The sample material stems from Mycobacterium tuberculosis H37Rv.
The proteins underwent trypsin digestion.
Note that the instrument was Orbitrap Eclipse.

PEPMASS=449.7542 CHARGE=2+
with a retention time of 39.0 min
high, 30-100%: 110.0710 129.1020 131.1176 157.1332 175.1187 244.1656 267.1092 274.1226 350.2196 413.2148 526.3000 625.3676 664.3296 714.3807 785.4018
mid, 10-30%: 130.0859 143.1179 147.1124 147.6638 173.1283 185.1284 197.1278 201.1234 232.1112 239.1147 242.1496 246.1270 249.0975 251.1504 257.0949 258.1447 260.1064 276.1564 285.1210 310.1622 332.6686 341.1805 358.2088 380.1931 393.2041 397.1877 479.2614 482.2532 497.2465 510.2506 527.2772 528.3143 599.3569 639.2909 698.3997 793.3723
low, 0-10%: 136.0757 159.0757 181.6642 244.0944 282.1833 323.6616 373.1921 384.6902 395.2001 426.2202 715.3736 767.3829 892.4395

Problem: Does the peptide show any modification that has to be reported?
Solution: None to report.

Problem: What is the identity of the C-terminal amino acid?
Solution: K, lysine.

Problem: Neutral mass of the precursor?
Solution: Evaluating 2 × (m/z − 1.00728) gives 897.494 Da.

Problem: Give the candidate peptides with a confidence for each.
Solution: LADAGLNPK
ID confidence: very high, 99%

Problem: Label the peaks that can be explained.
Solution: 785.40 y8, 157.13 a2, 244.17 y2, 714.38 y7, 129.10 y1-H2O, 599.36 y6, 185.13 b2, 147.11 y1, 130.09 y1-NH3, 358.21 y3, 528.31 y5, 341.18 y3-NH3, 242.15 int(AGL), 393.20 y8^2, 244.09 int(DAG)
Apparently also in the isolation window: LC[Carbamidomethyl]VLHEK (2+), giving 274.12 b2, 276.16 y2, 373.19 b3, 413.21 y3, 526.30 y4, 625.37 y5